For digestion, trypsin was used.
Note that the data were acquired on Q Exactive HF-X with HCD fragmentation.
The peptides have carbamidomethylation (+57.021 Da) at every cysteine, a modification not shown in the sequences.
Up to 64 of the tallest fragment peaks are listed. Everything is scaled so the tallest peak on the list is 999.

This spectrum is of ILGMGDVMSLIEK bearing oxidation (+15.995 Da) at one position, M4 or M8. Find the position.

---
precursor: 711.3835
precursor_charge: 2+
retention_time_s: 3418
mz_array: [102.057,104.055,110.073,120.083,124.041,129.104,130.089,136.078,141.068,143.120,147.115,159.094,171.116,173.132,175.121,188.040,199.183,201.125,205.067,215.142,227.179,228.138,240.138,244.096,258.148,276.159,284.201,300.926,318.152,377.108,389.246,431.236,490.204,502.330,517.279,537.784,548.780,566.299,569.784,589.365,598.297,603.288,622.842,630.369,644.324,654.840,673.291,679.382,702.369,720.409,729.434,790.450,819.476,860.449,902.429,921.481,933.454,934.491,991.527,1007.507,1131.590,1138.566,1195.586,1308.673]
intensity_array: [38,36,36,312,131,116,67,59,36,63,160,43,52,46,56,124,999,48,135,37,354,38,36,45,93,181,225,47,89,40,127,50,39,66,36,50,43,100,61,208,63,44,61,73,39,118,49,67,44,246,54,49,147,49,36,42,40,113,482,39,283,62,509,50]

The modification resides on M4; written in full, ILGM(ox)GDVMSLIEK. The evidence from y6 at 720.409, y7 at 819.476 and y9 at 991.527 fits M4 and not M8.

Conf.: 99%
Fragment matches:
199.183,a2
1195.586,y11
991.527,y9
227.179,b2
1131.590,y11-CH4SO
720.409,y6
284.201,b3
589.365,y5
276.159,y2
147.115,y1
819.476,y7
205.067,internal GM(ox)
389.246,y3
654.840,y12^2
129.104,y1-H2O
566.299,y11-CH4SO^2
258.148,y2-H2O
318.152,internal LGM(ox)
679.382,prec-CH4SO^2
130.089,y1-NH3
502.330,y4
143.120,internal LG-CO
598.297,y11^2
1138.566,y10
622.842,y12-CH4SO^2
569.784,y10^2
171.116,internal LG
1308.673,y12
431.236,b4
537.784,y10-CH4SO^2
201.125,internal SL
173.132,internal SL-CO
603.288,b6
102.057,imm(E)
902.429,b9-H2O
104.055,imm(M)